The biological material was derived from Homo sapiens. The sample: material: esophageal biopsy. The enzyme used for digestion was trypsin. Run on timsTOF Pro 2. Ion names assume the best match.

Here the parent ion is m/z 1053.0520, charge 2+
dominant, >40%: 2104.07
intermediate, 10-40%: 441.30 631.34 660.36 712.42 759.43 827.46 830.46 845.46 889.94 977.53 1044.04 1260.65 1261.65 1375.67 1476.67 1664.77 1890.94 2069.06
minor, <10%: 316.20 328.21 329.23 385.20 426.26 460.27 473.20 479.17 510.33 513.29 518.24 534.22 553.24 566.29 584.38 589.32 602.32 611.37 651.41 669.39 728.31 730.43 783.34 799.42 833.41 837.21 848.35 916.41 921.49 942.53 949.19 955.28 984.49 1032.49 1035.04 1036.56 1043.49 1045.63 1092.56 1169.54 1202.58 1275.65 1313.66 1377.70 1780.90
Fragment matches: 460.27: y4, 589.32: y5, 660.36: y6, 759.43: y7, 830.46: y8, 977.53: y9, 1092.56: y10, 1260.65: y12, 1375.67: y13, 1664.77: y16, 1890.94: y18, 441.30: b4, 730.43: b7, 845.46: b8, 942.53: b9, 1275.65: b12, 510.33: b5-H2O, 611.37: b6-H2O, 712.42: b7-H2O, 827.46: b8-H2O, 1044.04: parent-H2O^2, 1261.65: y12 iso1
Interpretation: TILLSTTDPADFAVAEALEK
Probability: 99%
Precursor error: -2.1 ppm; Bond coverage: 12 of 19; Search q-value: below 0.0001; From protein: Afadin (AFDN, P55196); Position in protein: 265-284; Protein's organism: Homo sapiens; Residues whose order the peaks leave open: T1-I2, S5-T7, A17-K20